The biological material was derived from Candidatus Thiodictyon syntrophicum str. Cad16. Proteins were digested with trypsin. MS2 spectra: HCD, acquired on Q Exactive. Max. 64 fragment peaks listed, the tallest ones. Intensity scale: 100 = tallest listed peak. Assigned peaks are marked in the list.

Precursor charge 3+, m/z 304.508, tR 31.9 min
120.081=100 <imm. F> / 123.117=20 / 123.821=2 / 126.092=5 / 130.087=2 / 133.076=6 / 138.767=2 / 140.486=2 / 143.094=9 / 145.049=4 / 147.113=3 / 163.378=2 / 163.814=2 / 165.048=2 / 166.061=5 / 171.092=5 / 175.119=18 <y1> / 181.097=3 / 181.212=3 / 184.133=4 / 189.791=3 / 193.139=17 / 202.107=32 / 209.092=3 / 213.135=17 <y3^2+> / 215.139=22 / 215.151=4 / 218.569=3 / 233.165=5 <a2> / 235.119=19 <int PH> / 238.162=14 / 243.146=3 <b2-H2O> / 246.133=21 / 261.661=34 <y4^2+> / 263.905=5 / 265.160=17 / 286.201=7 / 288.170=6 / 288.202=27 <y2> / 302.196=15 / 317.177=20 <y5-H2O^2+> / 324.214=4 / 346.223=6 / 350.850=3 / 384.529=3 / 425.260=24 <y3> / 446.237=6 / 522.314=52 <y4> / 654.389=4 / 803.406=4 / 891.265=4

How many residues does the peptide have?
A total of 7 residues.

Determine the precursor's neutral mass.
910.502 Da, calculated as (m/z − 1.00728) × 3.

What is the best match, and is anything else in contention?
FLEPHLR - 95%